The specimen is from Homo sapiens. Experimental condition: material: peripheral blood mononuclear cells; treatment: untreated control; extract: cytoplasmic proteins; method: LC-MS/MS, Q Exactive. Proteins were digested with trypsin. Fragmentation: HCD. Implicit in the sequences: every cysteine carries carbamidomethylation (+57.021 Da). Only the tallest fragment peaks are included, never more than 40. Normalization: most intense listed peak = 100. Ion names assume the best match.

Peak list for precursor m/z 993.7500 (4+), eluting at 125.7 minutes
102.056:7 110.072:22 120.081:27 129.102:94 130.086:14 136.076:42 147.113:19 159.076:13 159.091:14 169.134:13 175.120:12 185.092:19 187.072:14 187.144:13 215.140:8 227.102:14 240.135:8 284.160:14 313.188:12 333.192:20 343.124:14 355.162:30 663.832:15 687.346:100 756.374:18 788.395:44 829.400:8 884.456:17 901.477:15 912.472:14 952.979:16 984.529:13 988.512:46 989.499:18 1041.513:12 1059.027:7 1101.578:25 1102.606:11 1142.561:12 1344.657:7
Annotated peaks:
* 147.113 = y1
* 333.192 = y2
* 687.346 = y5
* 788.395 = y6
* 901.477 = y7
* 988.512 = y8
* 1101.578 = y9
* 187.072 = b2
* 756.374 = b8
* 912.472 = b10
* 1041.513 = b11
* 1142.561 = b12
* 1344.657 = b14
* 129.102 = y1-H2O
* 130.086 = y1-NH3
* 884.456 = y7-NH3
* 343.124 = b4-H2O
* 663.832 = b14-H2O^2
* 159.076 = a2
* 185.092 = internal SP
* 187.144 = internal LT-CO
* 215.140 = internal LT
* 227.102 = internal PE
* 284.160 = internal SPV
* 313.188 = internal PSK
* 355.162 = internal PEQ
* 102.056 = Imm-E
* 136.076 = Imm-Y
* 159.091 = Imm-W
Possible identities:
1. ADSSPVKAGVETTTPSKQSNNKYAASSYLSLTPEQWK as its M+1 isotope: 85%
Mods: none; Explained intensity: 82%; Bonds covered: 13 of 36; Precursor neutral mass: 3970.971 Da (M+1 peak); Order taken from the database: A1-D2, S3-A8, G9-V10, P15-Y28, P33-Q35